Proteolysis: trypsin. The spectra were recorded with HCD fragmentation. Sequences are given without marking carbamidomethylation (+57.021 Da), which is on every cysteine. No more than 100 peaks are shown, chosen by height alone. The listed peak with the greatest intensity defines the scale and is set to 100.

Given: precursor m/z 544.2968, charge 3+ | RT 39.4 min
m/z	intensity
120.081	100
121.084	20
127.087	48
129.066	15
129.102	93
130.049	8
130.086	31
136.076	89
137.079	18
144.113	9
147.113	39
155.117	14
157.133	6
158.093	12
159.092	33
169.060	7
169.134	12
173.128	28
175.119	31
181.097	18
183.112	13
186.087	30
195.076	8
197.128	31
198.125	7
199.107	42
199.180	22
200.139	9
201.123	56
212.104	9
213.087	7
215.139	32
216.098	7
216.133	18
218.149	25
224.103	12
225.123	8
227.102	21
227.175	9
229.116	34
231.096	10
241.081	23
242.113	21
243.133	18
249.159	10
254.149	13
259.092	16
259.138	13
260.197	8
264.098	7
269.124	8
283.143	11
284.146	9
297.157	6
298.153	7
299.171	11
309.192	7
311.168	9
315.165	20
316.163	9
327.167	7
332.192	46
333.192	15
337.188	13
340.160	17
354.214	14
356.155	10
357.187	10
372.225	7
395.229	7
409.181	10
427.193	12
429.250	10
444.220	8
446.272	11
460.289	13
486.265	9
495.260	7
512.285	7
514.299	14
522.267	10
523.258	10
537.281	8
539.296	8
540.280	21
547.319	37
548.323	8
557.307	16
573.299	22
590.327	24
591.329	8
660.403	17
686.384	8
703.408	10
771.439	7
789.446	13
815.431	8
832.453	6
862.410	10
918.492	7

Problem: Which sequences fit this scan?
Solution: VSREQIEELSKNAK
Reliability: firm, 99%

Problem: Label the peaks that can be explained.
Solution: {"147.113": "y(1)", "218.149": "y(2)", "332.192": "y(3)", "460.289": "y(4)", "547.319": "y(5)", "660.403": "y(6)", "789.446": "y(7)", "395.229": "y(7)++", "918.492": "y(8)", "129.102": "y(1)-H2O", "130.086": "y(1)-NH3", "200.139": "y(2)-H2O", "201.123": "y(2)-NH3", "315.165": "y(3)-NH3", "771.439": "y(7)-H2O", "333.192": "y(3) M+1", "548.323": "y(5) M+1"}

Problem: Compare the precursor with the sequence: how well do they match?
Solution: From the calculated m/z, 544.2968, an error of 0.0 ppm follows.

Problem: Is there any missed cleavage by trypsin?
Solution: 2, located after R3 and K11.

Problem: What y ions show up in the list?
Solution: y1, y2, y3, y4, y5, y6, y7 and y8.